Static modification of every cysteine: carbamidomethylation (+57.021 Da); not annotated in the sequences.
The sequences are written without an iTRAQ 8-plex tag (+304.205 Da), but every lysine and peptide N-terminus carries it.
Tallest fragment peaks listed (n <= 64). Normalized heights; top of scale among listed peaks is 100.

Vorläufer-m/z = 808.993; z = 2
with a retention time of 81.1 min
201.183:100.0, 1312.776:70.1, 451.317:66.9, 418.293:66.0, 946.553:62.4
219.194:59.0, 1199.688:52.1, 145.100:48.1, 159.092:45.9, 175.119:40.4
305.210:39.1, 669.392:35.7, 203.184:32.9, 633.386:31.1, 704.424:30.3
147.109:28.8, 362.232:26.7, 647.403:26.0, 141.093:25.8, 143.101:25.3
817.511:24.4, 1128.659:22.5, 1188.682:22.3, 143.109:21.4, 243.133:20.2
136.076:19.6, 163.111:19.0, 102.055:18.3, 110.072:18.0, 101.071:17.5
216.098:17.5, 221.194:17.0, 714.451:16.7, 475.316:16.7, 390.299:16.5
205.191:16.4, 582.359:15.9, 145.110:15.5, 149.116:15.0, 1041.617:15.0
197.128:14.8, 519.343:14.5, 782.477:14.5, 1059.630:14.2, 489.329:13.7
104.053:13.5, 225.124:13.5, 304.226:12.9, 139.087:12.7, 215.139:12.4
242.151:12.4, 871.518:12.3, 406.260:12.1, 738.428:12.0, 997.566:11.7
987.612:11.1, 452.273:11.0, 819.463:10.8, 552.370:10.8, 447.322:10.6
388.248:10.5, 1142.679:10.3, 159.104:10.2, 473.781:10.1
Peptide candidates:
* IASGLGLAWIVGR | 0.99
Mods: only the fixed ones | Theoretical neutral mass: 1615.9717 Da | Bonds covered: 7 of 12 | Source protein: Glutathione S-transferase 3, mitochondrial (MGST3, O14880) | Species: Homo sapiens | Neutral mass: 1615.971 Da | Order not fixed by the main ion series: G6-A8, W9-G12
Matched peaks:
m/z 175.119: y1
m/z 871.518: y8
m/z 1041.617: y10
m/z 1128.659: y11
m/z 1199.688: y12
m/z 418.293: b1
m/z 489.329: b2
m/z 633.386: b4
m/z 987.612: b8
m/z 390.299: a1
m/z 216.098: int ASG
m/z 242.151: int GLA
m/z 159.092: immonium W
m/z 305.210: tag ion
Likely interfering peptide: TLQGLEIELQSQLSMK, 3+, precursor 809.46. Ions: y1 451.317, b2 519.343, y2 582.359, b3 647.403, y3 669.392, b4 704.424, y4 782.477, b5 817.511, b6 946.553, y6 997.566, b7 1059.630, b8 1188.682

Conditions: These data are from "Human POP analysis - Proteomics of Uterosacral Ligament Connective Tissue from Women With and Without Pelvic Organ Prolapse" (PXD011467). The sample was taken from Homo sapiens. Sample conditions: material: uterosacral ligament connective tissue. Protease: trypsin. MS instrument: Q Exactive.